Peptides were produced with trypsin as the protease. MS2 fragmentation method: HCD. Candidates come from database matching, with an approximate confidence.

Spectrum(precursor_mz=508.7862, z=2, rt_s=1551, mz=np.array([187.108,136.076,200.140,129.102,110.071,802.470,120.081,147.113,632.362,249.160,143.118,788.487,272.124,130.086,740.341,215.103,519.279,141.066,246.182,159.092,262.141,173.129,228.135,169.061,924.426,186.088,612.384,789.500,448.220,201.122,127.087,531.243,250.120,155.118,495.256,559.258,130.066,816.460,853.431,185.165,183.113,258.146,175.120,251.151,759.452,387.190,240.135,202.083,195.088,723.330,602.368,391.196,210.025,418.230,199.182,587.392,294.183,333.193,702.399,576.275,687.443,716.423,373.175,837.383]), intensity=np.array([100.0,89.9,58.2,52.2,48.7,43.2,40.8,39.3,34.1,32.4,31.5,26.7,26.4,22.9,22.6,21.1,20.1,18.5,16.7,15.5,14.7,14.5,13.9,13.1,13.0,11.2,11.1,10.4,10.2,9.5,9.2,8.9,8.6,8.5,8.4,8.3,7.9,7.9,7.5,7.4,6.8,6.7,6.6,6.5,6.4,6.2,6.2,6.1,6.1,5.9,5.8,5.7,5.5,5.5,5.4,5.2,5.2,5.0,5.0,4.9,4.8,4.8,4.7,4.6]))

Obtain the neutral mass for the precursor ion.
Neutral mass = 2 × (m/z − 1.00728) = 1015.558 Da.

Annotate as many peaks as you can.
y(1)-H2O	129.102
y(1)-NH3	130.086
y(1)	147.113
a(2)	187.108
b(2)	215.103
y(2)	246.182
b(3)	272.124
int. TGDV	373.175
int. ITGD	387.190
y(4)	418.230
y(5)	519.279
y(6)	632.362
y(8)	802.470

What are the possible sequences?
DVGIITGDVK
Match probability: 0.99
Also possible: none
Apparently also in the isolation window: YLNMSNFK (2+, m/z 508.75): y(2) 294.183, b(3) 391.196, y(4) 495.256, y(6) 740.341, y(7) 853.431